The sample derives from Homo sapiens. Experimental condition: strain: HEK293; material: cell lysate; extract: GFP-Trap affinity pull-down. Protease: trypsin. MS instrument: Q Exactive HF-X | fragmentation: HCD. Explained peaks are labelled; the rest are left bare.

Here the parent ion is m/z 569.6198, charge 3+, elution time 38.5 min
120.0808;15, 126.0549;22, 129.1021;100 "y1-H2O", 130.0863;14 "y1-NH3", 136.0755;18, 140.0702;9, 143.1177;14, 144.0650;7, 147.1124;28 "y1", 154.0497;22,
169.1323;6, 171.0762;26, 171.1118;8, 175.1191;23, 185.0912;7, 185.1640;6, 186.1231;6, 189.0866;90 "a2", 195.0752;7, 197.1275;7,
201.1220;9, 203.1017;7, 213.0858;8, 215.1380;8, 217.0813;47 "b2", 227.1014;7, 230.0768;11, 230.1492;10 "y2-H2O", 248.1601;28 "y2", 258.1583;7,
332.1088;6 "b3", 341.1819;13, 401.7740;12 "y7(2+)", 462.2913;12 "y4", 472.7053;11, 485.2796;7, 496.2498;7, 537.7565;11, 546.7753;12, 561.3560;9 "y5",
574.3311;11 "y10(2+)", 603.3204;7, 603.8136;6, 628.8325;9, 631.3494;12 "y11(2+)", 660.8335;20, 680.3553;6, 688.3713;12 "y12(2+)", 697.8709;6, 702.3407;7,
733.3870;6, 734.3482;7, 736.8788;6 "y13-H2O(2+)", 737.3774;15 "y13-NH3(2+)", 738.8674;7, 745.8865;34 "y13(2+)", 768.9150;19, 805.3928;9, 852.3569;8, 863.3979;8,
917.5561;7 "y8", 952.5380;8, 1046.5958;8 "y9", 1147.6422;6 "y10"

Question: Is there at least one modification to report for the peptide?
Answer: Nope.

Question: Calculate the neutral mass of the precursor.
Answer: The value is 1705.838 Da, the product of (m/z − 1.00728) and 3.

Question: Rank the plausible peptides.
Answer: SEDNNTEDLKVTITK 0.99

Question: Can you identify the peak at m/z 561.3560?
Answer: Ion y5 is the peak at m/z 561.3560: the last 5 residues (VTITK), charge 1+.

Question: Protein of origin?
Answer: tRNA wybutosine-synthesizing protein 4 (LCMT2, O60294), residues 454 to 468.

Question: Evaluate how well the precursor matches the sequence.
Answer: Error +0.3 ppm vs. calculated m/z 569.6196.